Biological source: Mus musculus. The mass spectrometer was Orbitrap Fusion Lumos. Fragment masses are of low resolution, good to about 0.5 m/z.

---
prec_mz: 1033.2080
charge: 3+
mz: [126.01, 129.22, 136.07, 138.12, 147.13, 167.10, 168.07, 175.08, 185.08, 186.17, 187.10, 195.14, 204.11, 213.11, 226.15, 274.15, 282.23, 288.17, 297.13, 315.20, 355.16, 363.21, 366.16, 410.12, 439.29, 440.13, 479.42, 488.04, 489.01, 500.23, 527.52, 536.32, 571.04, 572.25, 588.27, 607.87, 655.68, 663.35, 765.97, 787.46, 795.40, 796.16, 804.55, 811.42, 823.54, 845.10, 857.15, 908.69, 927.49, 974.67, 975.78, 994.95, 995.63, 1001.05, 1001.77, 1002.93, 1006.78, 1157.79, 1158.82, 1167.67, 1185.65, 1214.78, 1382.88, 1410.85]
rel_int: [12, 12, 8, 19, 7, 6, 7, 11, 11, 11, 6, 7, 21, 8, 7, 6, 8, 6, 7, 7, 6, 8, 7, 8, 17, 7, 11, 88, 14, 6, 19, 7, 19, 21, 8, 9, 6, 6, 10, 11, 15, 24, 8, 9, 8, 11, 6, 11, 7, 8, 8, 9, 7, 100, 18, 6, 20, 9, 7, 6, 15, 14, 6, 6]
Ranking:
1) AATATRPPGPPPAPQPPSPAPS[+79.9663]PPPRPALAR (0.85)
2) AATATRPPGPPPAPQPPS[+79.9663]PAPSPPPRPALAR (0.15)
The doubt is over which residue is modified.
Elemental formula: C136H218N41O40P
Precursor error: -0.0 ppm
Intensity explained: 48%
Source protein: Proline-rich AKT1 substrate 1 (Akt1s1, Q9D1F4)
Protein's organism: Mus musculus
Precursor neutral mass: 3096.602 Da
Marked peaks, assuming the first:
1001.05,parent-H3PO4³⁺
488.04,y9²⁺
796.16,y15²⁺
572.25,b6
439.29,y8²⁺
1185.65,b13
795.40,a9 or y16-H3PO4²⁺
1214.78,y25-H3PO4²⁺
126.01,b2-NH3
908.69,y17²⁺
175.08,y1
1157.79,y23-H2O²⁺
974.67,y9
823.54,b9
226.15,b3-H2O
315.20,b4
297.13,b4-H2O
1167.67,b13-H2O
1410.85,b15